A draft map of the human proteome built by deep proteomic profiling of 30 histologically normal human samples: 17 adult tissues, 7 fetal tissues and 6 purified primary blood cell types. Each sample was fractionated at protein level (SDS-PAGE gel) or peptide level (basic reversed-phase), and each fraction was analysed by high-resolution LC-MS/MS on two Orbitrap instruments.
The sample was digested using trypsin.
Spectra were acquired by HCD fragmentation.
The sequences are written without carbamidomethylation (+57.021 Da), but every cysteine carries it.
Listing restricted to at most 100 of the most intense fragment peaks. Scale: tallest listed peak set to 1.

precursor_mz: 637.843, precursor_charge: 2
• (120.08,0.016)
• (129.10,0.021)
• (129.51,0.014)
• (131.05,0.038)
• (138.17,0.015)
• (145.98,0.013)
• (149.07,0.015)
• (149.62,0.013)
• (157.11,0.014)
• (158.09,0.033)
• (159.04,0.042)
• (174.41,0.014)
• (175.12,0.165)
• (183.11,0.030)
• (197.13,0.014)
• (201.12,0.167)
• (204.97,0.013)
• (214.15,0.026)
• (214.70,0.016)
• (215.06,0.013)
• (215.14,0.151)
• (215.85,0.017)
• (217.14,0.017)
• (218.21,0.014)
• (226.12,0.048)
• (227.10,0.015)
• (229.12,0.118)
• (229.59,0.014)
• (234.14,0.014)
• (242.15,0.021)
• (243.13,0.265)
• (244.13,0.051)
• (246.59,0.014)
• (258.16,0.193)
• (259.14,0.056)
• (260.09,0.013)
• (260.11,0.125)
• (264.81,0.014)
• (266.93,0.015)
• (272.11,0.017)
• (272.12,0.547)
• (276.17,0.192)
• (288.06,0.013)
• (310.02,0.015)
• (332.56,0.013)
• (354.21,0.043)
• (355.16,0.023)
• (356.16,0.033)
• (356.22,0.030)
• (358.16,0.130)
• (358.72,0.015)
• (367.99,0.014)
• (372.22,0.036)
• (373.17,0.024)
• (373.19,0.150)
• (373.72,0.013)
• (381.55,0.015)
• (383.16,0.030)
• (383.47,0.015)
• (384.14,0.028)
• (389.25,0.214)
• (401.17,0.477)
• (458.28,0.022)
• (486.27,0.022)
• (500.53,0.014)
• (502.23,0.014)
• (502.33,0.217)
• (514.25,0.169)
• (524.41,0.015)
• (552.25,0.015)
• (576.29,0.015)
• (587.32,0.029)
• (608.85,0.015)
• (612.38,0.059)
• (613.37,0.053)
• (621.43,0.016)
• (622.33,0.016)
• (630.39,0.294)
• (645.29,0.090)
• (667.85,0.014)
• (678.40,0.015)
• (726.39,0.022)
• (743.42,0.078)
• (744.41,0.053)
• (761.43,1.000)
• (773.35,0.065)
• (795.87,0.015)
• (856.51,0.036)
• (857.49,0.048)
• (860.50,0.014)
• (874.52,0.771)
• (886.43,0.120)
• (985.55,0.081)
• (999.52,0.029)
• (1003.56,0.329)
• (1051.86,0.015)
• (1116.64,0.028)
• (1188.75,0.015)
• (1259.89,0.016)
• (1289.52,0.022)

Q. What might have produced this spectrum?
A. [+43.0058]-DLEIMQILTR
ID confidence: 99%

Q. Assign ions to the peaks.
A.
175.12,y1
276.17,y2
389.25,y3
502.33,y4
630.39,y5
761.43,y6
874.52,y7
1003.56,y8
1116.64,y9
159.04,b1
272.12,b2
401.17,b3
514.25,b4
645.29,b5
773.35,b6
886.43,b7
999.52,b8
157.11,y1-18
158.09,y1-17
258.16,y2-18
259.14,y2-17
372.22,y3-17
612.38,y5-18
613.37,y5-17
743.42,y6-18
744.41,y6-17
856.51,y7-18
857.49,y7-17
985.55,y8-18
383.16,b3-18
131.05,a1
244.13,a2
373.17,a3
197.13,LT-18 internal
214.15,QI-28 internal
215.14,LT internal
242.15,QI internal
243.13,LE internal
260.11,MQ internal
356.22,LEI internal
373.19,IMQ internal
486.27,IMQI internal
502.23,EIMQ internal

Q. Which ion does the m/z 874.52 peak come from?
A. The annotation at m/z 874.52 is y7, which stands for the last 7 residues (IMQILTR), charge 1+.

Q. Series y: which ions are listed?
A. y1, y2, y3, y4, y5, y6, y7, y8 and y9.